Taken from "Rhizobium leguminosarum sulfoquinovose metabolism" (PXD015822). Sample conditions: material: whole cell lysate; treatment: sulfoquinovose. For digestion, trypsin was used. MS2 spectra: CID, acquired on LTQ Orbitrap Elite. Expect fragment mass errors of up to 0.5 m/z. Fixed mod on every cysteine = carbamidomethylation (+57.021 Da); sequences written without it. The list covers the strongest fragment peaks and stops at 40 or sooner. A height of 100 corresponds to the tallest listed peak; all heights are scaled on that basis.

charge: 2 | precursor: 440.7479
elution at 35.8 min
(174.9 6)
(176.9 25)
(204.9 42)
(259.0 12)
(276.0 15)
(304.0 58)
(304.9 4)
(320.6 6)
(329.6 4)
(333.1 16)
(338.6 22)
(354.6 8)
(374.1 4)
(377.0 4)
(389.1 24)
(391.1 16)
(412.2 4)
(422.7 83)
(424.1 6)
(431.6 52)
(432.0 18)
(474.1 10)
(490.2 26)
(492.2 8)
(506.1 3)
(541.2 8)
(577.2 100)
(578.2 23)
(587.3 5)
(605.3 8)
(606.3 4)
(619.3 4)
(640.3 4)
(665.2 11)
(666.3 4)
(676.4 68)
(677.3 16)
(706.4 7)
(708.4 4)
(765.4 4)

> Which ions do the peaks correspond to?
389.1 = y3; 490.2 = y4; 577.2 = y5; 676.4 = y6; 338.6 = y6++; 412.2 = y7++; 204.9 = b2; 304.0 = b3; 391.1 = b4; 492.2 = b5; 605.3 = b6; 706.4 = b7; 259.0 = y2-NH3; 329.6 = y6-H2O++; 374.1 = b4-NH3; 474.1 = b5-H2O; 587.3 = b6-H2O; 176.9 = a2; 276.0 = y2 or a3; 431.6 = precursor-H2O++; 578.2 = y5 iso1; 606.3 = b6 iso1; 677.3 = y6 iso1

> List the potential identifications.
GFVSTITR
Est. probability: 99%
Other contenders: none

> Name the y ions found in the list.
y3, y4, y5, y6 and y7.

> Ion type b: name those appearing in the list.
b2, b3, b4, b5, b6 and b7.

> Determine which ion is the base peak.
m/z 577.2 is y5: the last 5 residues (STITR), charge 1+.

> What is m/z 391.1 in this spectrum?
The ion b4 accounts for m/z 391.1: the first 4 residues (GFVS), charge 1+.